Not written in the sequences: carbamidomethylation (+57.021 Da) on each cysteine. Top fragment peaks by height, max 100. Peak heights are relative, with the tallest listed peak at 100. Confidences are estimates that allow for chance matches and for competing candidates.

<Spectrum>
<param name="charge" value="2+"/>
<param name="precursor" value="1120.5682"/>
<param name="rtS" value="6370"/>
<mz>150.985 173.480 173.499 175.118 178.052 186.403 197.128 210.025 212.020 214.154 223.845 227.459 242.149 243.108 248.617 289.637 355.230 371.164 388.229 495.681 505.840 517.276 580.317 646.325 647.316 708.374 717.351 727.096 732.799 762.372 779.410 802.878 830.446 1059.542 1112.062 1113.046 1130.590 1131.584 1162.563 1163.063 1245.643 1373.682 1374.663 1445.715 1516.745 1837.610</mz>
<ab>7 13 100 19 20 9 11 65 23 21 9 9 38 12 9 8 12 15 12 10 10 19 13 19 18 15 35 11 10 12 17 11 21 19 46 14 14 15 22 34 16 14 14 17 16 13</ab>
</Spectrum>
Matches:
1) QILQNQAAENATQLAEENVR - 99%
Mods: none
Formula: C92H154N30O35
Error: +1.1 ppm
Explained intensity: 39%
Bonds covered: 11 of 19
From protein: Calcium homeostasis modulator protein 6 (Calhm6, Q8C9E8)
Marked peaks: precursor-NH3^2 = 1112.06; b2 = 242.15; y6 = 717.35; a2 = 214.15; y7 = 830.45; y9 = 1059.54; y4 = 517.28; y1 = 175.12; y5 = 646.33; b7-NH3 = 779.41; y10+i = 1131.58; b6-NH3 = 708.37; y10 = 1130.59; y12 = 1373.68; b5-NH3 = 580.32; b3 = 355.23; y3 = 388.23

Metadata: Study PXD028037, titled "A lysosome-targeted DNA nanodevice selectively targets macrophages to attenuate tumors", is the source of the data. The sample was obtained from Mus musculus. The study asks why tumor-associated macrophages cross-present antigens poorly, linking this to hyperactive lysosomal cysteine protease activity, and tests a lysosome-targeted DNA nanodevice (E64-DNA) that inhibits these proteases in mouse tumor models. Proteomics compared whole-cell lysates of M1 and M2 bone marrow-derived macrophages and sorted M1-like and M2-like tumor-associated macrophages. The proteins were cleaved with trypsin. Precursors were fragmented using HCD; instrument: Orbitrap Fusion Lumos.